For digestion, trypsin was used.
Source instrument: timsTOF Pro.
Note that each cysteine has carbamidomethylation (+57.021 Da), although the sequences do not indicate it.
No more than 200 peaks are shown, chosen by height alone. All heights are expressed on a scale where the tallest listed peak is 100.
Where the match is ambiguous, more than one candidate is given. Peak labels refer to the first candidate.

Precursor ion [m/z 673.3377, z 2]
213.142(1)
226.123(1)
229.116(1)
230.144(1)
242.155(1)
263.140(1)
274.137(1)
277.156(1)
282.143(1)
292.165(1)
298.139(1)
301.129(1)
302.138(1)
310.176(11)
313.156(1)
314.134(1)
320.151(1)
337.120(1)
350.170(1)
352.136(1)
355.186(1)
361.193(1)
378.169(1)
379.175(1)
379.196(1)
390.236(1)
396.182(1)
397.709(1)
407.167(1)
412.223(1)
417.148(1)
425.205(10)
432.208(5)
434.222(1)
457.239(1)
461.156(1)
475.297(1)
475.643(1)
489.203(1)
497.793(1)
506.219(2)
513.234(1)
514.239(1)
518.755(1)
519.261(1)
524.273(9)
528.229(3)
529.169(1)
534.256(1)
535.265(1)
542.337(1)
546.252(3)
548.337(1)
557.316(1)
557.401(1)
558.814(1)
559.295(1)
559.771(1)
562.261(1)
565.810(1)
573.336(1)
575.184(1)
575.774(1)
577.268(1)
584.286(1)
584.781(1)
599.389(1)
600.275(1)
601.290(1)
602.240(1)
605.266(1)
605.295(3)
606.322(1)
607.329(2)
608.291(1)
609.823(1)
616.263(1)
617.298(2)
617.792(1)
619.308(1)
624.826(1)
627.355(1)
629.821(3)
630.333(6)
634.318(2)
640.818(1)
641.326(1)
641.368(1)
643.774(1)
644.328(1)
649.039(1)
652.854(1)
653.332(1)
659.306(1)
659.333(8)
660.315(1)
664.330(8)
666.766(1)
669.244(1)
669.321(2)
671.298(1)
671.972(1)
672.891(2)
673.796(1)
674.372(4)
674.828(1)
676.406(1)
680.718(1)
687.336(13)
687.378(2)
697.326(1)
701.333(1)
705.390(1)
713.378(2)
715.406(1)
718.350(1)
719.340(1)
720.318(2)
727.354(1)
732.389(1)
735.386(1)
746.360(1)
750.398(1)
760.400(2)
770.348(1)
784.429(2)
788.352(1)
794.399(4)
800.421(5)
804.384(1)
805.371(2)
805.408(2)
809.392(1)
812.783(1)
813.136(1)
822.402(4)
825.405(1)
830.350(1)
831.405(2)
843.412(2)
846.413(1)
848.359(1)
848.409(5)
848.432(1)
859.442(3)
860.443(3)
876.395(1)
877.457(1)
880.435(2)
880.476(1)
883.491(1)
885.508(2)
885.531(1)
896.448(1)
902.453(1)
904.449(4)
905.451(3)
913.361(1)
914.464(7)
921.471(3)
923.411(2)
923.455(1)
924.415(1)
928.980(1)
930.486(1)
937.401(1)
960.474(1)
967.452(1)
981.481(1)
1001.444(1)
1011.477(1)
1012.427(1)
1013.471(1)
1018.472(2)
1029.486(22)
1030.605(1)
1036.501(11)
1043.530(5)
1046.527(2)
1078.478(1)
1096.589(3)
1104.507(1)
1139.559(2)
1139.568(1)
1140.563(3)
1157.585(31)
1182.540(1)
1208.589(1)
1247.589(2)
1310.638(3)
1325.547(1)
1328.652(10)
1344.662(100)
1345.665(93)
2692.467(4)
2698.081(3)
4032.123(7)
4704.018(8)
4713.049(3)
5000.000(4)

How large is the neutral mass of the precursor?
1344.661 Da, calculated as (m/z − 1.00728) × 2.

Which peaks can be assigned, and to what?
310.176 (y2 +YK) | 425.205 (y3 +D) | 524.273 (y4 +V) | 687.336 (y5 +Y) | 800.421 (y6 +L) | 914.464 (y7 +N) | 1029.486 (y8 +D) | 1157.585 (y9 +K) | 629.821 (y10++ +T) | 432.208 (b4) | 546.252 (b5 +N) | 659.333 (b6 +L) | 822.402 (b7 +Y) | 921.471 (b8 +V) | 1036.501 (b9 +D) | 518.755 (b9++) | 292.165 (y2-H2O) | 669.321 (y5-H2O) | 896.448 (y7-H2O) | 1011.477 (y8-H2O) | 1139.568 (y9-H2O) | 1140.563 (y9-NH3) | 804.384 (b7-H2O) | 805.371 (b7-NH3) | 904.449 (b8-NH3) | 1182.540 (b10-NH3) | 664.330 (prec-H2O++) | 1345.665 (prec) | 263.140 (internal-YV) | 277.156 (internal-LY) | 378.169 (internal-YVD) | 519.261 (b9++ isotope) | 905.451 (b8-NH3 isotope)

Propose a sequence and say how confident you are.
STKDNLYVDYK
Match confidence: almost certain, 99%
Other possibilities: nothing close

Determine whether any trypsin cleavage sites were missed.
The number of missed sites is 1: after K3.

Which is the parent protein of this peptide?
Pyruvate kinase (EDS130_LOCUS14650, A0A815SXH2, Adineta ricciae), residues 201 to 211; number of other genes with the same peptide: 1.